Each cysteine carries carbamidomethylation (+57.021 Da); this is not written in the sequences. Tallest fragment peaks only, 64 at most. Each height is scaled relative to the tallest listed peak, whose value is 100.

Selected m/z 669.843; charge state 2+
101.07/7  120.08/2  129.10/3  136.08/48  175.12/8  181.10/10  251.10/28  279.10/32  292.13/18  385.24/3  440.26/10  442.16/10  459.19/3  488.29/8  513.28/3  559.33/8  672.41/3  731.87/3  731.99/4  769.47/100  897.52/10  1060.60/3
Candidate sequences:
#1 DYYQPLAAK(gg)R - 99%
Modified residues: a diglycine remnant of ubiquitin on K9; Molecular formula: C60H91N17O18; Share of listed intensity explained: 88%; Source protein: GEM-interacting protein (Gmip, Q6PGG2); Residues: 180-189
Ions assigned: imm. Q (101.07), imm. Y (136.08), y1 (175.12), a2 (251.10), b2 (279.10), internal YQ (292.13), y6^2+ (385.24), b3 (442.16), y3 (488.29), y4 (559.33), y5 (672.41), y6 (769.47), y7 (897.52), y8 (1060.60)

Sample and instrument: This sample is of Mus musculus origin. Sample conditions: material: macrophages; treatment: interleukin-4; extract: K-ε-GG ubiquitin remnant peptide enrichment. Digestion enzyme: trypsin. Setup: Q Exactive, HCD.